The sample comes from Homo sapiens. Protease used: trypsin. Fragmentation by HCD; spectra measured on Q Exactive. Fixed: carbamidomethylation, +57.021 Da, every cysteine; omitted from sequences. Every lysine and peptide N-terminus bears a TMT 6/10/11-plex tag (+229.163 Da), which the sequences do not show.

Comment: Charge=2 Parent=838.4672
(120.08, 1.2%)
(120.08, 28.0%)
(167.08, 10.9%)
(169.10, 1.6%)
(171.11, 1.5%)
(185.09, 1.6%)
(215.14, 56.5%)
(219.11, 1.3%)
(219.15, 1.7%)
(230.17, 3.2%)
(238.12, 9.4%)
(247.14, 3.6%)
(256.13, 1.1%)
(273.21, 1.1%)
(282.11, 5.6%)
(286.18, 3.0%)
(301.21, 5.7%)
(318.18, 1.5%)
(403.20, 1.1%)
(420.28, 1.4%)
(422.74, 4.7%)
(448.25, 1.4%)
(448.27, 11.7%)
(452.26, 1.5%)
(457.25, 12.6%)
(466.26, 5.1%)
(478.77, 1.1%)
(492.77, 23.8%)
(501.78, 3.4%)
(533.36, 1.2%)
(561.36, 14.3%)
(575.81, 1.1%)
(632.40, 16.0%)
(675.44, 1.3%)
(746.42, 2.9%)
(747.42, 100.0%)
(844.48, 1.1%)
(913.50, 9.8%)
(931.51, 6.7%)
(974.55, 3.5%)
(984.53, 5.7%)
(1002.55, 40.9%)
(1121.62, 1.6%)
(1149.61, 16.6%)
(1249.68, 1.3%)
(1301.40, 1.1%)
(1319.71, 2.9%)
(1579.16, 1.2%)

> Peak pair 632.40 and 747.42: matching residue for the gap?
Difference 115.02, in line with aspartate (D) (residue mass 115.03).

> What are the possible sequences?
AFLADPSAFVAAAPV
Certainty: 0.99

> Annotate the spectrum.
ion	m/z
immonium F	120.08
internal PS-H2O	167.08
internal AP	169.10
internal VA	171.11
internal PS	185.09
y2	215.14
internal AF	219.11
internal FV-CO	219.15
cleaved tag	230.17
internal PSA-H2O	238.12
internal FV	247.14
internal PSA	256.13
a1	273.21
y3	286.18
b1	301.21
internal AFV	318.18
internal PSAF	403.20
a2	420.28
b2	448.27
a3	533.36
b3	561.36
b4	632.40
b5	747.42
b6	844.48
b7-H2O	913.50
b7	931.51
a8	974.55
b8-H2O	984.53
b8	1002.55
a9	1121.62
b9	1149.61
b11	1319.71

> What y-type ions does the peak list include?
y2 and y3.

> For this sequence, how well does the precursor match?
+0.9 ppm, based on a calculated m/z of 838.4665.